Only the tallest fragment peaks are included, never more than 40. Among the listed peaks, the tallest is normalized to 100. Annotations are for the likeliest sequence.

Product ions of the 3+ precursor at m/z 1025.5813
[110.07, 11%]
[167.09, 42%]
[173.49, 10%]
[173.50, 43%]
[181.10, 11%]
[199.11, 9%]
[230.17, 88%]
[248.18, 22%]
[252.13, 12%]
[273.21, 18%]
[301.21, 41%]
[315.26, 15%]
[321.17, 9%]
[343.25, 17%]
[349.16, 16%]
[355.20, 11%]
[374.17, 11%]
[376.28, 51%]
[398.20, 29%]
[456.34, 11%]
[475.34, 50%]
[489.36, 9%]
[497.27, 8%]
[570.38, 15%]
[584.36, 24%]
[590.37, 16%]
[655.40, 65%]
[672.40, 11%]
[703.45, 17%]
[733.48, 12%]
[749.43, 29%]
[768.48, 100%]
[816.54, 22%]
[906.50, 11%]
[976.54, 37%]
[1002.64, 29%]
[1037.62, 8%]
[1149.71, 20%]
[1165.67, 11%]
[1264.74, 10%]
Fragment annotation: y1 +K(+229.16) = 376.28; y2 +V = 475.34; y3 +D = 590.37; y4 +L = 703.45; y5 +L = 816.54; y7 +SV = 1002.64; y8 +F = 1149.71; y9^2 +H(+57.02) = 672.40; y11^2 +PG = 749.43; b1 +(+229.16)-A = 301.21; b4 +PSV = 584.36; b5 +A = 655.40; b6 +L = 768.48; b9 +PTA = 1037.62; b10 +Q = 1165.67; b11 +V = 1264.74; a1 = 273.21; int(PT-H2O) = 181.10; int(PT) = 199.11; int(PGH(+57.02)) = 349.16; int(PSVA) = 355.20; int(PTAQ) = 398.20; int(PTAQV) = 497.27; Imm-H = 110.07; cleaved tag = 230.17
Peptide: (+229.16)-APSVALPTAQVPTDPGH(+57.02)FSVLLDVK(+229.16)
How sure: 0.75
Competing matches: none of these (0.25)
Neutral mass: 3073.722 Da

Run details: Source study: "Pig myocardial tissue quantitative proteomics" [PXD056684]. Sample from Sus scrofa domesticus. Enzymatic digestion was performed using trypsin. MS/MS on Orbitrap Fusion, fragmentation by HCD.